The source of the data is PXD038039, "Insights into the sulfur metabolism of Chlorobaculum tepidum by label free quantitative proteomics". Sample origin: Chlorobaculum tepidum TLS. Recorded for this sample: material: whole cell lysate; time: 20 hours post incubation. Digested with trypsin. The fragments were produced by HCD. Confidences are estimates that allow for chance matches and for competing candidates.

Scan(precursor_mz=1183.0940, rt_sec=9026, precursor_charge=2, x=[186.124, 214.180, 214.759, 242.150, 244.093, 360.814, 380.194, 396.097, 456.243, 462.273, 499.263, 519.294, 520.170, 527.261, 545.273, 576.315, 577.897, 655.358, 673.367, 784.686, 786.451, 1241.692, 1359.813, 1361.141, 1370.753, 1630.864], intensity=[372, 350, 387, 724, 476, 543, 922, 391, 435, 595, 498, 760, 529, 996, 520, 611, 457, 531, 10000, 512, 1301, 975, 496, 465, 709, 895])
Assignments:
* 462.273 = y4
* 519.294 = y5
* 576.315 = y6
* 673.367 = y7
* 786.451 = y8
* 1241.692 = y12
* 242.150 = b2
* 244.093 = int EN
* 380.194 = int PGGPA
* 456.243 = int VNEI
* 520.170 = int M[Oxidation]ENE
* 527.261 = int PGGPAF
Candidate peptides:
1. LQM[Oxidation]ENEYTVVNEIIPGGPAFK (0.90)
Molecular formula: C106H165N25O34S; Calculated monoisotopic mass: 2364.1671 Da; Mass error: +2.7 ppm; Intensity explained: 72%; Cleavages seen: 7 of 20; Protein match: Carboxyl-terminal protease (prc, Q8KDJ6); Residues: 233-253; Organism: Chlorobaculum tepidum